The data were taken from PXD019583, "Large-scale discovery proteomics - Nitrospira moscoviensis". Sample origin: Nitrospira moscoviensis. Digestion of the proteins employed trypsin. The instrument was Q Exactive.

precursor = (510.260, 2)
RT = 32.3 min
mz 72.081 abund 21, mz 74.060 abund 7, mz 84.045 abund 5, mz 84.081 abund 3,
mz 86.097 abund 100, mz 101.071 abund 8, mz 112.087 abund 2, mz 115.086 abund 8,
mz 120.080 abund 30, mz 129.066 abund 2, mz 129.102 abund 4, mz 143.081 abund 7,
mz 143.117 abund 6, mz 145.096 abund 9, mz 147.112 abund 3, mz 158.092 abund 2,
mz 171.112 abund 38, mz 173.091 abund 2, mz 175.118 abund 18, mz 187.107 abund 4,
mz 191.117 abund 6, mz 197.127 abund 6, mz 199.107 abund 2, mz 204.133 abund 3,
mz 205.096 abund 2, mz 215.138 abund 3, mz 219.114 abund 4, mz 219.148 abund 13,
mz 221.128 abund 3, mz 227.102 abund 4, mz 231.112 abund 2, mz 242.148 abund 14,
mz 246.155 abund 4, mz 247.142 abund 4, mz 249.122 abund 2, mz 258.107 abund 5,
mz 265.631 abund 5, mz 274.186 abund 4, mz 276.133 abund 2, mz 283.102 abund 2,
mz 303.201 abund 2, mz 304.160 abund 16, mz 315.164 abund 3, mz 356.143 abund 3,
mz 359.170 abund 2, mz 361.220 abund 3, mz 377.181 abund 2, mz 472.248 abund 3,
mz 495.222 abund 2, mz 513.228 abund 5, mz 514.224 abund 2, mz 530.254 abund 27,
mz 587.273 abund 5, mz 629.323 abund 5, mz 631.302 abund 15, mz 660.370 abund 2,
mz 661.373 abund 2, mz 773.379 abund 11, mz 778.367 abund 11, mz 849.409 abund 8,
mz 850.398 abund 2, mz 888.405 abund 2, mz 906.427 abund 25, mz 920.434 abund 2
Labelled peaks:
175.118 → y1 +R
304.160 → y2 +E
530.254 → y4 +PE
265.631 → y4++
631.302 → y5 +T
778.367 → y6 +F
849.409 → y7 +A
906.427 → y8 +G
171.112 → b2 +IG
242.148 → b3 +A
158.092 → y1-NH3
513.228 → y4-NH3
472.248 → b5-H2O
143.117 → a2
101.071 → int GA-CO
129.066 → int GA
191.117 → int AF-CO
199.107 → int TP
219.114 → int AF
221.128 → int FT-CO
227.102 → int PE
231.112 → int FT-H2O
249.122 → int FT
276.133 → int GAF
356.143 → int PEE
377.181 → int GAFT
74.060 → immonium T
84.045 → immonium E-H2O
86.097 → immonium L/I
112.087 → immonium R-NH3
120.080 → immonium F
Peptide call: IGAFTPEER 99%
Intensity explained: 71%
Protein: Putative Small-conductance mechanosensitive channel MscS (NITMOv2_2519, A0A0K2GEC1)
Taxon: Nitrospira moscoviensis
Observed mass: 1018.505 Da
Order not fixed by the main ion series: P6-E7